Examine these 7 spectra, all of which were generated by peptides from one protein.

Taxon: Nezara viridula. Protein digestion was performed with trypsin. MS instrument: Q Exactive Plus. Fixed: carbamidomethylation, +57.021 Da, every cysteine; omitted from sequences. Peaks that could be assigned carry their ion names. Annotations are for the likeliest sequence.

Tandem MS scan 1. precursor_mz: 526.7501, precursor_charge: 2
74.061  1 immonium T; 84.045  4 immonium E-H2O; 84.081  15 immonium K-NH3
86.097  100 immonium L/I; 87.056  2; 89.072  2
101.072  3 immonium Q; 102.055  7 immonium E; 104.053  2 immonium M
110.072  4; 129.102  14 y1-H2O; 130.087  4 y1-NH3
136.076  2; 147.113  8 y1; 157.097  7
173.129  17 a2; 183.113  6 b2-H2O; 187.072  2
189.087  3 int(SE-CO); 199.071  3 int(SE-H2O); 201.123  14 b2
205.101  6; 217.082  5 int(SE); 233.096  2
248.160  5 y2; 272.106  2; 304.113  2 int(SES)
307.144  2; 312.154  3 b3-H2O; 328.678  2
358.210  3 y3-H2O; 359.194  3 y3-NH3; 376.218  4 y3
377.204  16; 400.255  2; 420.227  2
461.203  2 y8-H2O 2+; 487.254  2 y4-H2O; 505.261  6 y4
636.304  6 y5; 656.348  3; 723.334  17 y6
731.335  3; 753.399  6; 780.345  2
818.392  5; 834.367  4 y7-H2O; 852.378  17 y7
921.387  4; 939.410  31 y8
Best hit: ISESMEQTK
Confidence in the match: 0.99
Could also be: nothing close

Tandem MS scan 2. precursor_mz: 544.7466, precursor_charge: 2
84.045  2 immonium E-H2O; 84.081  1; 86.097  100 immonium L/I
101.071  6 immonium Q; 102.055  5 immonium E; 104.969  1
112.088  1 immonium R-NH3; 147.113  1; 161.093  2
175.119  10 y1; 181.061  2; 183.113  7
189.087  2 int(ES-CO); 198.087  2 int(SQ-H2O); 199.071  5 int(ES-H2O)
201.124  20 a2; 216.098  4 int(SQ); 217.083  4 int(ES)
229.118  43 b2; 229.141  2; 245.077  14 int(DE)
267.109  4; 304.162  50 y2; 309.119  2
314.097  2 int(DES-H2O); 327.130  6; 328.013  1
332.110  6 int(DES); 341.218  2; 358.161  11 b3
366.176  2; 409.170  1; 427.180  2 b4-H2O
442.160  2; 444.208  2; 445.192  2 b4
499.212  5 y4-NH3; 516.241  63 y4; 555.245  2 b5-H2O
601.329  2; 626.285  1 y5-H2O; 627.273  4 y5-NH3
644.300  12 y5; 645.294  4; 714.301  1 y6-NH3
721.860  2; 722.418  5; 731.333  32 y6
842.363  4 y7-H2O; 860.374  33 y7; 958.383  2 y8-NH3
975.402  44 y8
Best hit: IDESQPDER
Confidence in the match: 0.99
Could also be: nothing close

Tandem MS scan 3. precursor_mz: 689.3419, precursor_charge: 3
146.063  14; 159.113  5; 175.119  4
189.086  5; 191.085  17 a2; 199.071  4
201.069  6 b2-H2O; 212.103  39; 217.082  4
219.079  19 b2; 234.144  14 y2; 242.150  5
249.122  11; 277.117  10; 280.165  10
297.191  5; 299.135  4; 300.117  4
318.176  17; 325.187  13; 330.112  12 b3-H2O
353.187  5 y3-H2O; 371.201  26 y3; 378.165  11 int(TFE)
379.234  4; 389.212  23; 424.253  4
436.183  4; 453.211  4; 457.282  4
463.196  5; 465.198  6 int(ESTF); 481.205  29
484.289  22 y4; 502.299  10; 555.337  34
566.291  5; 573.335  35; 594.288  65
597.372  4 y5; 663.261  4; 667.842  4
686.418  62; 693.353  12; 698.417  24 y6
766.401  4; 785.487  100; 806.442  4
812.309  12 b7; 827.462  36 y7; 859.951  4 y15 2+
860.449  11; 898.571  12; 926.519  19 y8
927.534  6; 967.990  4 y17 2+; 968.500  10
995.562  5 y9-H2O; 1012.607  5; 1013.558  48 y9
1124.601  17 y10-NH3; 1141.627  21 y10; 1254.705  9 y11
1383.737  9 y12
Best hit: MSESTFEIQSVETIIHSK
Confidence in the match: 0.99
Could also be: nothing close

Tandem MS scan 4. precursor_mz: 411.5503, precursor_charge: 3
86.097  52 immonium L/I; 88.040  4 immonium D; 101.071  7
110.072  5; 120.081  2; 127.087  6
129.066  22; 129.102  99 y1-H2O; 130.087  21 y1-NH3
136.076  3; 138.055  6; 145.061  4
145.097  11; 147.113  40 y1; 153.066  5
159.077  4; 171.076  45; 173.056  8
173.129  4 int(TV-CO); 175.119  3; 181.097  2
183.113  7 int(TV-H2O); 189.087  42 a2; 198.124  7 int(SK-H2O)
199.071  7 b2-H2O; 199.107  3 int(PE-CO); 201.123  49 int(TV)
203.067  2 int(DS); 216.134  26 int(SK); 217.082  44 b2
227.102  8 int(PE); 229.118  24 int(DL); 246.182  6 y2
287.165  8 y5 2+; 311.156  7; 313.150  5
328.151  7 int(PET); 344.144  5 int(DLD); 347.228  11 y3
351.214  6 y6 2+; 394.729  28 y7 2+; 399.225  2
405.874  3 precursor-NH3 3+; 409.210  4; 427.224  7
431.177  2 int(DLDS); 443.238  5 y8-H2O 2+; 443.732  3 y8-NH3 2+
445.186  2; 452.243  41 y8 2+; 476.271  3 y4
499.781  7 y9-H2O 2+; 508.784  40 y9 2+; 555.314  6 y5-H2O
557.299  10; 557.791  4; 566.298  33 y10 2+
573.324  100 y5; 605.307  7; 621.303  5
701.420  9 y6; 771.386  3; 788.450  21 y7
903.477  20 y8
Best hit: TDLDSKPETVK
Confidence in the match: 0.99
Could also be: nothing close

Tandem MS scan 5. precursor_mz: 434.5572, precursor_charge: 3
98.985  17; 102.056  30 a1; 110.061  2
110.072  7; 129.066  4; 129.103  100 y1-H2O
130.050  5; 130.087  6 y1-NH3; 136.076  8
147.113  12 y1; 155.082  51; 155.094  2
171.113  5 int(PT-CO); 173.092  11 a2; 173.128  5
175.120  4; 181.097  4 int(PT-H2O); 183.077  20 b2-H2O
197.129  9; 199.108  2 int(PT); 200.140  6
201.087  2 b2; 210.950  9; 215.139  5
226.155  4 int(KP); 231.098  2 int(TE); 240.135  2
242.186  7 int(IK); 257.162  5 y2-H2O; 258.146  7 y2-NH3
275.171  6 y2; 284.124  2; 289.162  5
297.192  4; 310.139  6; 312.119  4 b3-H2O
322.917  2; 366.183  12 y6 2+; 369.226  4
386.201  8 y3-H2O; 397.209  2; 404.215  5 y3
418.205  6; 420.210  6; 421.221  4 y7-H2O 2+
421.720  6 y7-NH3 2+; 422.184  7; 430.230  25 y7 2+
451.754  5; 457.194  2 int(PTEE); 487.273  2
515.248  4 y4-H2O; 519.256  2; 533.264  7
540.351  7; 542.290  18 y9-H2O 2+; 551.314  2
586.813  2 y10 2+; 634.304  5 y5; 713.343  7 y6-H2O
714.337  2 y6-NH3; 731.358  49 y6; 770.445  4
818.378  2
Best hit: EAEIKPTEEQK
Confidence in the match: 0.99
Could also be: nothing close

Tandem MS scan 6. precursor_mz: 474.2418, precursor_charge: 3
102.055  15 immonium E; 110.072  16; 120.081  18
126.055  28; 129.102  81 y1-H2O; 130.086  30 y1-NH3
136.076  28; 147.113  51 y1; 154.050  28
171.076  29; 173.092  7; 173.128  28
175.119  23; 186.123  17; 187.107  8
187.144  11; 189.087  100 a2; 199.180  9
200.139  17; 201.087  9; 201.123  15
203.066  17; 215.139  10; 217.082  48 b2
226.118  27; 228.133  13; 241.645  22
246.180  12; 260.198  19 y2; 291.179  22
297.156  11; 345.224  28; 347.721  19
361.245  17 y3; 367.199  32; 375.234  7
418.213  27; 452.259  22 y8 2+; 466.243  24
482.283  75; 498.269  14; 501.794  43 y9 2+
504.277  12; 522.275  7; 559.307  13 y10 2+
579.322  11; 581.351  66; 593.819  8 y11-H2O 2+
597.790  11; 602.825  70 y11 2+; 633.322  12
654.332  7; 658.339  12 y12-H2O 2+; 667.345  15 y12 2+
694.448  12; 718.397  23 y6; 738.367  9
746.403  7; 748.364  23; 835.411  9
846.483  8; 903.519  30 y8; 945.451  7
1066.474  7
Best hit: SESDVGKDEITLK
Confidence in the match: 0.99
Could also be: nothing close

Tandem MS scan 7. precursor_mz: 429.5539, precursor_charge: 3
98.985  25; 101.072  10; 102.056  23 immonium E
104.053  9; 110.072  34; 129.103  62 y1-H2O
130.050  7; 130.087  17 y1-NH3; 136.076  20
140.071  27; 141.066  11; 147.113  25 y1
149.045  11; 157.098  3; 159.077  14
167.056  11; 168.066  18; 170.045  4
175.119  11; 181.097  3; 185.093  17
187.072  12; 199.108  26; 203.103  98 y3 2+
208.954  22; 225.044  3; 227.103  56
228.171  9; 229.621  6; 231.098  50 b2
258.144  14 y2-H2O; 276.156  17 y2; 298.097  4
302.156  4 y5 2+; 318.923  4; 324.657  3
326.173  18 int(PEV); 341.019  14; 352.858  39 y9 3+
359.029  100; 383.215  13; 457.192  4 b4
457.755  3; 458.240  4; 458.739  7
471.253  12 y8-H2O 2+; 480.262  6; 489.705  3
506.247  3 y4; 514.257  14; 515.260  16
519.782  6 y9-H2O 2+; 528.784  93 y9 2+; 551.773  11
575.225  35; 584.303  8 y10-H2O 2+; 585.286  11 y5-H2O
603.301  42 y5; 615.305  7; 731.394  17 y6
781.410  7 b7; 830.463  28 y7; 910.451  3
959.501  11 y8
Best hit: TEPEVKPTEEK
Confidence in the match: 0.99
Could also be: nothing close

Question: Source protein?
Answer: Microtubule-associated protein futsch (NEZAVI_LOCUS12962, A0A9P0MW33).